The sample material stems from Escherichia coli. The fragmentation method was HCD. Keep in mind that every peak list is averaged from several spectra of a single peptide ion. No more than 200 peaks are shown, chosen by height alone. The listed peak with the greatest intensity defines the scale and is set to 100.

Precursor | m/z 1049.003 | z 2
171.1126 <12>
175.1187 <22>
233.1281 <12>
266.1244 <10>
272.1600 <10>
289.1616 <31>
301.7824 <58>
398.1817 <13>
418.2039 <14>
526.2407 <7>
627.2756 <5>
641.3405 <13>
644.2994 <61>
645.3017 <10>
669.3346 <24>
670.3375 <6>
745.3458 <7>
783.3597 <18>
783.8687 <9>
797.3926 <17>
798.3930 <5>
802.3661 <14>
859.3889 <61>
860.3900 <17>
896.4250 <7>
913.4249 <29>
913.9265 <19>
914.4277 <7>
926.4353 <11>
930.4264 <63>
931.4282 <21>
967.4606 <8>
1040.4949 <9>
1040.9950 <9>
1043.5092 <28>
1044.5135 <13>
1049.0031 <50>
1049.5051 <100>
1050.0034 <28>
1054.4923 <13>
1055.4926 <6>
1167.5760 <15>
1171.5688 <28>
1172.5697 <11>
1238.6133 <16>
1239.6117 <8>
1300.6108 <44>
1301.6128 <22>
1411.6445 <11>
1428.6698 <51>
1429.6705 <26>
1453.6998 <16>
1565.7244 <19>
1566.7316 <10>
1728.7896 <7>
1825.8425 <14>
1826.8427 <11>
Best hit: GLTPYHQEQLAGGTPEENR, 0.99
Elemental formula: C89H137N27O32
Calculated monoisotopic mass: 2095.9923 Da
Intensity explained: 93%
Source protein: Bifunctional protein TrpGD (trpGD, P00904)
Residues: 451-469
Fragment matches: 171.11 = b2 | 175.12 = y1 | 266.12 = int. HQ | 272.16 = b3 | 289.16 = y2 | 398.18 = int. PYH | 418.20 = y3 | 526.24 = int. PYHQ | 627.28 = y5-NH3 | 641.34 = a6 | 644.30 = y5 | 645.30 = y5 isotope | 669.33 = b6 | 670.34 = b6 isotope | 745.35 = y6 | 783.36 = y14++ | 783.87 = y14++ isotope | 797.39 = b7 | 798.39 = b7 isotope | 802.37 = y7 | 859.39 = y8 | 860.39 = y8 isotope | 913.42 = y16++ | 913.93 = y16++ isotope | 914.43 = y16++ 2nd isotope | 926.44 = b8 | 930.43 = y9 | 931.43 = y9 isotope | 1040.49 = prec-NH3++ | 1041.00 = prec-NH3++ isotope | 1043.51 = y10 | 1044.51 = y10 isotope | 1049.00 = prec++ | 1049.51 = prec++ isotope | 1050.00 = prec++ 2nd isotope | 1054.49 = b9 | 1055.49 = b9 isotope | 1167.58 = b10 | 1171.57 = y11 | 1172.57 = y11 isotope | 1238.61 = b11 | 1239.61 = b11 isotope | 1300.61 = y12 | 1301.61 = y12 isotope | 1411.64 = y13-NH3 | 1428.67 = y13 | 1429.67 = y13 isotope | 1453.70 = b14 | 1565.72 = y14 | 1566.73 = y14 isotope | 1728.79 = y15 | 1825.84 = y16 | 1826.84 = y16 isotope